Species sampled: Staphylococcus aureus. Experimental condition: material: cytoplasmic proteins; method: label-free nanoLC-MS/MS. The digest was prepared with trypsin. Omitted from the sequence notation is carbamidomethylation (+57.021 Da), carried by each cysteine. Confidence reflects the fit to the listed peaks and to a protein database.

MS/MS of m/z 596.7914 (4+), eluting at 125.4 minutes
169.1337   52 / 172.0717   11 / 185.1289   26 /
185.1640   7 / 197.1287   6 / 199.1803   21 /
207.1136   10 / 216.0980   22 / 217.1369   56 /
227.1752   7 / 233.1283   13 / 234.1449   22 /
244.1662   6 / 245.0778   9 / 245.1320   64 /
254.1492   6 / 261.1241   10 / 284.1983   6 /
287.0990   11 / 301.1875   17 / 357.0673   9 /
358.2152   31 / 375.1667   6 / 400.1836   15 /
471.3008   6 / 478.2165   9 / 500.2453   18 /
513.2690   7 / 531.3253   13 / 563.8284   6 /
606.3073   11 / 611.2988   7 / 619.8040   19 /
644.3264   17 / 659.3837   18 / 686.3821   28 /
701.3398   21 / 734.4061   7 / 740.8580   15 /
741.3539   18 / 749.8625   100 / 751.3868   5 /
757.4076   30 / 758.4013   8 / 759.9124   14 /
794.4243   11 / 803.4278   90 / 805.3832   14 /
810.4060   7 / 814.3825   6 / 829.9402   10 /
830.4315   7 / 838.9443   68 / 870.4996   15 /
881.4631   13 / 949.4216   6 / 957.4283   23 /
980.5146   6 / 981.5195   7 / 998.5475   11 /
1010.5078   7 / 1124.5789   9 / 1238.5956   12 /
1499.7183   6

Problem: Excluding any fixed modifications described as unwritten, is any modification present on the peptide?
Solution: No, there is none to report.

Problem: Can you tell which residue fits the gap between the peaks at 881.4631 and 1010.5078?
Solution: For a gap of 129.0447, the match is glutamate (E), with residue mass 129.0426.

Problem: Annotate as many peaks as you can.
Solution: 234.1449 [y2 +SK]; 478.2165 [y4 +DE]; 606.3073 [y5 +K]; 734.4061 [y6 +K]; 881.4631 [y7 +F]; 1010.5078 [y8 +E]; 1238.5956 [y10 +NN]; 619.8040 [y10²⁺]; 701.3398 [y11²⁺ +Y]; 749.8625 [y12²⁺ +P]; 500.2453 [y12³⁺]; 814.3825 [y13²⁺ +E]; 957.4283 [y16²⁺ +GND]; 245.1320 [b2 +LM]; 358.2152 [b3 +I]; 471.3008 [b4 +L]; 611.2988 [y10-NH3²⁺]; 740.8580 [y12-H2O²⁺]; 741.3539 [y12-NH3²⁺]; 805.3832 [y13-H2O²⁺]; 217.1369 [a2]; 172.0717 [int(GN)]; 199.1803 [int(IL-CO)]; 227.1752 [int(IL)]; 233.1283 [int(PY-CO)]; 245.0778 [int(DE)]; 261.1241 [int(PY)]; 284.1983 [int(ILG)]; 287.0990 [int(GND)]; 375.1667 [int(PYN)]; 400.1836 [int(LGND)]

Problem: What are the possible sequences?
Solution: LMILGNDEPYNNEFKKDESK [0.99]
Probable second peptide in the scan: IASFSGTKQLLDEVGPK, charge 3, m/z 597.33; its peaks: 185.1289 [b2]; 244.1662 [y2]; 301.1875 [y3]; 644.3264 [y6]; 757.4076 [y7]; 870.4996 [y8]; 998.5475 [y9]